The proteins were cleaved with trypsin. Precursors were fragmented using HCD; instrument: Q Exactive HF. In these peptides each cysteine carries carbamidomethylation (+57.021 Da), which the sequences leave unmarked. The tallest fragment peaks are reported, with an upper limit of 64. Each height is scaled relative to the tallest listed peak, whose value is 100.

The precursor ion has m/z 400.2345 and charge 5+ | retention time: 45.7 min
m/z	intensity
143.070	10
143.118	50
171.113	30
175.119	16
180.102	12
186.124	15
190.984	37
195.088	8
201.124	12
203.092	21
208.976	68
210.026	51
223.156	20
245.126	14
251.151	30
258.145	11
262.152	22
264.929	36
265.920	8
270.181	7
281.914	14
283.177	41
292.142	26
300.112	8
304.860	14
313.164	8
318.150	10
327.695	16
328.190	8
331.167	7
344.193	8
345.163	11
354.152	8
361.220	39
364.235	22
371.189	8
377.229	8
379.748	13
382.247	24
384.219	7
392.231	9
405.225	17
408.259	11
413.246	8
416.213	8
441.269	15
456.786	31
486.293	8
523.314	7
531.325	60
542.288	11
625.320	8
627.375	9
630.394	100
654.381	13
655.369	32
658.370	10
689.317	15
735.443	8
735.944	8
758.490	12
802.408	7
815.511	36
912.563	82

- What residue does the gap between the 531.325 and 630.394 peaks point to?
  Measured gap 99.069 versus residue mass 99.068: a match to valine (V).

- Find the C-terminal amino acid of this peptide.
  Arginine (R)

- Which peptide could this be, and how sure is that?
  IGIM(ox)PGHIHLPGKVGIVSR, confident

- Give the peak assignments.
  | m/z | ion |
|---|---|
| 143.118 | a2 |
| 171.113 | b2 |
| 175.119 | y1 |
| 186.124 | internal-GK |
| 195.088 | internal-GH |
| 223.156 | internal-HI-CO |
| 245.126 | y2-NH3 |
| 251.151 | internal-HI |
| 262.152 | y2 |
| 270.181 | internal-VGI |
| 283.177 | internal-PGK |
| 292.142 | internal-PGH |
| 304.860 | y9³⁺ |
| 318.150 | internal-GIM(ox) |
| 344.193 | y3-NH3 |
| 361.220 | y3 |
| 364.235 | internal-IHL |
| 379.748 | y7²⁺ |
| 382.247 | internal-PGKV |
| 405.225 | internal-PGHI |
| 408.259 | y8²⁺ |
| 456.786 | y9²⁺ |
| 531.325 | y5 |
| 630.394 | y6 |
| 655.369 | internal-PGHIHL |
| 658.370 | b7-CH4SO |
| 735.443 | y14²⁺ |
| 735.944 | y14²⁺ iso1 |
| 758.490 | y7 |
| 815.511 | y8 |
| 912.563 | y9 |

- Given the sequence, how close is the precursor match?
  Calc. m/z 400.2354, error -2.2 ppm.

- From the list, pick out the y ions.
  y1, y2, y3, y5, y6, y7, y8, y9 and y14.

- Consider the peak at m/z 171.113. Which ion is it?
  Ion: b2. m/z: 171.113. Corresponds to the first 2 residues (IG), charge 1+.